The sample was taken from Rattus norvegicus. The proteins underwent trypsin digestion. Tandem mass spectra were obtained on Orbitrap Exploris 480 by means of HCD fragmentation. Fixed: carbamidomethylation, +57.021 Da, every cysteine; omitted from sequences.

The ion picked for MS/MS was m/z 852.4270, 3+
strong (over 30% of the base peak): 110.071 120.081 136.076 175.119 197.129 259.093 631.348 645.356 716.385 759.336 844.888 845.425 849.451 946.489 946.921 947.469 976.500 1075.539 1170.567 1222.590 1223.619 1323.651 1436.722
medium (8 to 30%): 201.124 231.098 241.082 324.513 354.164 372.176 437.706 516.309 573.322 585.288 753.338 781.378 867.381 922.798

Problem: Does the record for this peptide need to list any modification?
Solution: Yes, it has oxidation on M8.

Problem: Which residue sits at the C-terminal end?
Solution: Arginine, symbol R.

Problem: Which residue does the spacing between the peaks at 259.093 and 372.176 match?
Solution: The residue mass of leucine or isoleucine (L/I) is 113.084, which matches the gap of 113.083.

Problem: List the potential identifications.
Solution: EEIFGPVM[Oxidation]SILTFETEAEVLER (secure)

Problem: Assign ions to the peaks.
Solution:
- 175.119: y1
- 516.309: y4
- 645.356: y5
- 716.385: y6
- 845.425: y7
- 946.489: y8
- 1075.539: y9
- 1222.590: y10
- 1323.651: y11
- 1436.722: y12
- 259.093: b2
- 372.176: b3
- 241.082: b2-H2O
- 354.164: b3-H2O
- 231.098: a2
- 197.129: internal PV
- 201.124: internal SI
- 120.081: immonium F

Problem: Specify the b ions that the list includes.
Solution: b2 and b3.

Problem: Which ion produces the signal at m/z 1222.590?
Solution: m/z 1222.590, ion y10, the last 10 residues (FETEAEVLER), charge 1+.

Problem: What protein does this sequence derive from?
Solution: 4-trimethylaminobutyraldehyde dehydrogenase (Aldh9a1, Q9JLJ3), residues 390 to 411.